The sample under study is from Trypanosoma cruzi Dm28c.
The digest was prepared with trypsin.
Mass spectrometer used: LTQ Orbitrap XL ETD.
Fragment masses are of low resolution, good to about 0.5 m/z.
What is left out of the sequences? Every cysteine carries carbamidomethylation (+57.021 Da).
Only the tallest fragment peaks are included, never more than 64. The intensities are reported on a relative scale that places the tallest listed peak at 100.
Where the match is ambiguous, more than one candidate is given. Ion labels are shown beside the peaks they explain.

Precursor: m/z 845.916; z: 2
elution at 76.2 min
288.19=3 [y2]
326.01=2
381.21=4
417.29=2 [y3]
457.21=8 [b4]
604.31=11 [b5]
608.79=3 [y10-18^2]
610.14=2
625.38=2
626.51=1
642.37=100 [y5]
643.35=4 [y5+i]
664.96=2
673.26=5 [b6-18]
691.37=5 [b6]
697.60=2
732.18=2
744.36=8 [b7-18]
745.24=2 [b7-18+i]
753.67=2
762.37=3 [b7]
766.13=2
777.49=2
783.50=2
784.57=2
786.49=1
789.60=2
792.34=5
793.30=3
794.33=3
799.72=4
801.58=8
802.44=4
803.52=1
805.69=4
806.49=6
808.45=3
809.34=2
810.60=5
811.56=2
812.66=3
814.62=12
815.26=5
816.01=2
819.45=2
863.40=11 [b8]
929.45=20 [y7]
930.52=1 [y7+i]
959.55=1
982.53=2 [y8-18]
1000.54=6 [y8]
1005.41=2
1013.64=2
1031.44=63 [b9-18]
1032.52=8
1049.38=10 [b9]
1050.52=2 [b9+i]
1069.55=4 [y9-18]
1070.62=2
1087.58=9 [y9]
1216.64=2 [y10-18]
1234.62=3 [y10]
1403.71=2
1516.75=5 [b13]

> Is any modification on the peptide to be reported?
Yes, specifically cyclisation to pyroglutamate on the N-terminus.

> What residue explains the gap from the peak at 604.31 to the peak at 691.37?
The gap is 87.06, which matches serine (S), residue mass 87.03.

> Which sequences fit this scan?
  [Gln->pyro-Glu]-QTLMFSATWPQEIR | 0.99